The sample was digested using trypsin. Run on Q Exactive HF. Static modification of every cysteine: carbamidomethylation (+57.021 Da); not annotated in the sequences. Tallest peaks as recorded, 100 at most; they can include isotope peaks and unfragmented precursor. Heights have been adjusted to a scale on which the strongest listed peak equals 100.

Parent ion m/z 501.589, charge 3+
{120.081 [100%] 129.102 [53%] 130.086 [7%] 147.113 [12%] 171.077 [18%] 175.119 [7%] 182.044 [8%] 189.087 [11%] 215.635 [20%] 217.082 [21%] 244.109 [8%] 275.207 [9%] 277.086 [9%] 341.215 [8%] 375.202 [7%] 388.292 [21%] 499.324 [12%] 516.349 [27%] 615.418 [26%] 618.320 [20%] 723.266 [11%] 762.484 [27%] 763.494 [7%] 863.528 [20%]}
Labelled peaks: 147.113 -> y1 +K, 275.207 -> y2 +K, 388.292 -> y3 +L, 516.349 -> y4 +Q, 615.418 -> y5 +V, 762.484 -> y6 +F, 863.528 -> y7 +T, 217.082 -> b2 +TD, 129.102 -> y1-H2O, 130.086 -> y1-NH3, 499.324 -> y4-NH3, 723.266 -> b6-H2O, 189.087 -> a2, 277.086 -> int. M[Oxidation]E, 341.215 -> int. VQL, 375.202 -> int. FVQ, 120.081 -> immonium F, 763.494 -> y6 iso1
Best match: TDM[Oxidation]EFTFVQLKK
ID confidence: 99%
Competing matches: none close
Modified residues: oxidation on M3
Calculated monoisotopic mass: 1501.7487 Da
Explained intensity: 83%
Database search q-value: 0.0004
Order not fixed by the main ion series: T1-D2, M3-F5